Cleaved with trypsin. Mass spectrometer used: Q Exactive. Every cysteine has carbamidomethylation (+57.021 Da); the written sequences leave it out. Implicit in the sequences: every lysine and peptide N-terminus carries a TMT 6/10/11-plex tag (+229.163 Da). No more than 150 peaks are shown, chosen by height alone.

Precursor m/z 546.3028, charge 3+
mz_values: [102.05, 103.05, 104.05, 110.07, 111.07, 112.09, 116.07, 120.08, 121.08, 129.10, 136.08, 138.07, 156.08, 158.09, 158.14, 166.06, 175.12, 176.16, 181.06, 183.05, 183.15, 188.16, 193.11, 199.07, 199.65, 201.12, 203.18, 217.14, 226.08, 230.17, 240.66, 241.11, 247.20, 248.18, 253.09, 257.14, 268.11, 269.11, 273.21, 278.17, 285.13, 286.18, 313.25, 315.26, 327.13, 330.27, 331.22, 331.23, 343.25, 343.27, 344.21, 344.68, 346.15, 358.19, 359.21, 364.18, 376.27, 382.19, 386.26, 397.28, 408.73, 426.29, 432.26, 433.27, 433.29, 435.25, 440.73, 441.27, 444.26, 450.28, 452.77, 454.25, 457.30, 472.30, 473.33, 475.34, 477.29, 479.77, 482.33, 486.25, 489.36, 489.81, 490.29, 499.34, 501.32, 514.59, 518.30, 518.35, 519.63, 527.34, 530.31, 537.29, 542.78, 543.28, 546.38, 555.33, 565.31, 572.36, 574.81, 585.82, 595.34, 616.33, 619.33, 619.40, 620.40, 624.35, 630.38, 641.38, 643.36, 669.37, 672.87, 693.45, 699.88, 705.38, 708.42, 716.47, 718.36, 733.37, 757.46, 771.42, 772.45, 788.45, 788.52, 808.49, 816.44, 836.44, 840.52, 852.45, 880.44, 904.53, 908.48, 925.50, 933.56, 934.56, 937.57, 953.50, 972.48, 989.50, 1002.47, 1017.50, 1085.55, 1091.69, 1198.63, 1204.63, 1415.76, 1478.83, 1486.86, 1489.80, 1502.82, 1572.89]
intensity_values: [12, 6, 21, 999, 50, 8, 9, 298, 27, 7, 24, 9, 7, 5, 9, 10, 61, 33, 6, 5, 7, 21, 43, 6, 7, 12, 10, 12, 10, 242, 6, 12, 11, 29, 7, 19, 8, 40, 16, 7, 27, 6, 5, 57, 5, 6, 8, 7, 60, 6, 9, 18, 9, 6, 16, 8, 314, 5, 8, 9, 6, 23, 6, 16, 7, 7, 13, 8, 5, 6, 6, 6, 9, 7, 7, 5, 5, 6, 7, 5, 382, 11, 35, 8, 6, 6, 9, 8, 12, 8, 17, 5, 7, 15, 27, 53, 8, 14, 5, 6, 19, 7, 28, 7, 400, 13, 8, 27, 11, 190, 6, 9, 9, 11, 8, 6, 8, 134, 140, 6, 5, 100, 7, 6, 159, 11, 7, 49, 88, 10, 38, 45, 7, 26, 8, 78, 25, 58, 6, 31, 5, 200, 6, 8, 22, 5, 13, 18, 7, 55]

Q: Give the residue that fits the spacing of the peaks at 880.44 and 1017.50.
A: A residue mass of 137.06, that of histidine (H), matches the observed gap of 137.06.

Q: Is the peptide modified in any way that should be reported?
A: Yes, record oxidation on M2.

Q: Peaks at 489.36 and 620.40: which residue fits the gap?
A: The gap is 131.04, which matches methionine (M), residue mass 131.04.

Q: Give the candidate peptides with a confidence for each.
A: LM[Oxidation]ENFHMIK [99%]

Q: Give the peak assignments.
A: 102.05 immonium E, 104.05 immonium M, 110.07 immonium H, 111.07 immonium H 13C, 120.08 immonium F, 121.08 immonium F 13C, 230.17 cleaved tag, 241.11 internal HM-CO, 257.14 internal FH-CO, 269.11 internal HM, 285.13 internal FH, 315.26 a(1), 343.25 b(1), 376.27 y(1), 382.19 internal HMI, 426.29 b(2)-CH4SO, 452.77 y(5)²⁺, 489.36 y(2), 490.29 b(2), 555.33 b(3)-CH4SO, 565.31 y(7)-H2O²⁺, 619.33 b(3), 620.40 y(3), 669.37 b(4)-CH4SO, 705.38 a(4), 733.37 b(4), 757.46 y(4), 816.44 b(5)-CH4SO, 852.45 a(5), 880.44 b(5), 904.53 y(5), 953.50 b(6)-CH4SO, 989.50 a(6), 1017.50 b(6)

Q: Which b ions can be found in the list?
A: b1, b2, b3, b4, b5 and b6.